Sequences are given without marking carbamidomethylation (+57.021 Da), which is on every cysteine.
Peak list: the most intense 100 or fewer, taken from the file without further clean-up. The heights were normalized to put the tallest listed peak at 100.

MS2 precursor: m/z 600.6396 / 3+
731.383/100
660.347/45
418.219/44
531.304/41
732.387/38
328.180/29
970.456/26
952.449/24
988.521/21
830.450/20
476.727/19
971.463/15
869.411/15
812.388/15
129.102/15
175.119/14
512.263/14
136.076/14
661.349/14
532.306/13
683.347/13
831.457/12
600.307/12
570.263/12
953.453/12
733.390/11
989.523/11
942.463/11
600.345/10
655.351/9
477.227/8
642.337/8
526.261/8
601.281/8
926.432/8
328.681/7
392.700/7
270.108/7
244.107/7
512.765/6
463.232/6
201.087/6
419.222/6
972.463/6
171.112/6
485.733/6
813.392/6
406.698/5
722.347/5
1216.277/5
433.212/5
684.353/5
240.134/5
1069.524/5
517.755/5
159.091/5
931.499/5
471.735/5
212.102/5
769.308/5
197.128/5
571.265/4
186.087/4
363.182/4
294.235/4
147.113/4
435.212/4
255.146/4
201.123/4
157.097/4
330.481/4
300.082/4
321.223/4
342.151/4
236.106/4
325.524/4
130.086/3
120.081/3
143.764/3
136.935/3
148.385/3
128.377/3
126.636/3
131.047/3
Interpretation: SPDRNIEGTVAEIGWR
Estimated confidence: firm
Molecular formula: C77H122N24O26
Monoisotopic mass: 1798.8962 Da
Precursor error: +0.4 ppm
Bond coverage: 10 of 15
Stretches of unproven order: S1-N5, G14-W15
What each peak is: 731.383 y6; 660.347 y5; 418.219 y3; 531.304 y4; 732.387 y6 isotope; 970.456 b9; 952.449 b9-H2O; 988.521 y9; 830.450 y7; 476.727 b9-H2O++; 971.463 b9 isotope; 869.411 b8; 812.388 b7; 175.119 y1; 661.349 y5 isotope; 532.306 y4 isotope; 683.347 b6; 831.457 y7 isotope; 570.263 b5; 953.453 b9-H2O isotope; 733.390 y6 2nd isotope; 989.523 y9 isotope; 942.463 a9; 655.351 a6; 477.227 b9-H2O++ isotope; 642.337 y5-H2O; 526.261 b10-H2O++; 244.107 internal-GW; 201.087 internal-AE; 419.222 y3 isotope; 972.463 b9 2nd isotope; 171.112 internal-VA; 485.733 b9++; 813.392 b7 isotope; 406.698 b7++; 684.353 b6 isotope; 1069.524 b10; 159.091 immonium W; 931.499 y8; 571.265 b5 isotope; 435.212 b8++; 201.123 internal-TV; 157.097 a2

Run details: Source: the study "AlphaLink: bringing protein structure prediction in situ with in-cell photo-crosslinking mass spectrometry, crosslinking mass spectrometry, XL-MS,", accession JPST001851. The sample under study is from Escherichia coli. Sample conditions: run type: fraction series; strain: K12; material: cells; treatment: photo-leucine labelling and in-cell UV crosslinking; dose: 0.75 mM photo-leucine; time: 22 h growth; medium: M9 minimal medium with 0.2% glucose; extract: membrane fraction, crosslinked peptides enriched by SCX and SEC; fraction: SCX20_SEC10. Proteins were cut into peptides with trypsin. Mass spectrometer used: Orbitrap Fusion Lumos.